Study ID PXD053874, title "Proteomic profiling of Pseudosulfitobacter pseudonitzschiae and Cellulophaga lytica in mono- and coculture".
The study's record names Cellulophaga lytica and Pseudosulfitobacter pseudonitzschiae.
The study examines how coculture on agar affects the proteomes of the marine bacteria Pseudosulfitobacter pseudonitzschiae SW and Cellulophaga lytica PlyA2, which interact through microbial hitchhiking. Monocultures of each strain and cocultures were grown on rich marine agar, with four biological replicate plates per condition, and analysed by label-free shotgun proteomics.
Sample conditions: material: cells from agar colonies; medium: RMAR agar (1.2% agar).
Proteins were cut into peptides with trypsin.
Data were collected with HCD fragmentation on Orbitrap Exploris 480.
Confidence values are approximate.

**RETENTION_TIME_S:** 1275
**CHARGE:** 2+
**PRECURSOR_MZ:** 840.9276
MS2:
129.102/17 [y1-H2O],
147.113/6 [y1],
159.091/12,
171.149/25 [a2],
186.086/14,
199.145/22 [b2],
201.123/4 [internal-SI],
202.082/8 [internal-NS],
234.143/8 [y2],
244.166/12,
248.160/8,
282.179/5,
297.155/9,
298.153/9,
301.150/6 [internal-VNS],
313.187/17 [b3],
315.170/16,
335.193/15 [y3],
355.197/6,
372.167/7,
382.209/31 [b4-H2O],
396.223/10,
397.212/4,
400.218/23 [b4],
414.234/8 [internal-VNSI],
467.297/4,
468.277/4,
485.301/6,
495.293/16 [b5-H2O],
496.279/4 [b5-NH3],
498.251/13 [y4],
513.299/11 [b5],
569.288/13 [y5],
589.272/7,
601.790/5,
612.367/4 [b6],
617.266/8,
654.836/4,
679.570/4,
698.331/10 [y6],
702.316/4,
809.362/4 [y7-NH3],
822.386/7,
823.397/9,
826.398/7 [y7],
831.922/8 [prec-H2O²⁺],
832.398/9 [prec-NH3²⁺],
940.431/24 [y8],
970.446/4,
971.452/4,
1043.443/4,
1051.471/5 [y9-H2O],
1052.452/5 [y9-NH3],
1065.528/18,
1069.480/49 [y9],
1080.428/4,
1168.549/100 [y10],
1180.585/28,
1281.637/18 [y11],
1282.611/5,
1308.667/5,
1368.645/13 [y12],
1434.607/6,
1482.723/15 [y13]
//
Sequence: VVNSIVENQEAYTSK [0.99]
Formula: C72H117N19O27
Calculated monoisotopic mass: 1679.8366 Da
Explained intensity: 67%
Cleavages seen: 13 of 14
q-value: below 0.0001
Protein: BD-FAE-like domain-containing protein (Celly_0506, F0RA12)
Residues: 280-294
Taxon: Cellulophaga lytica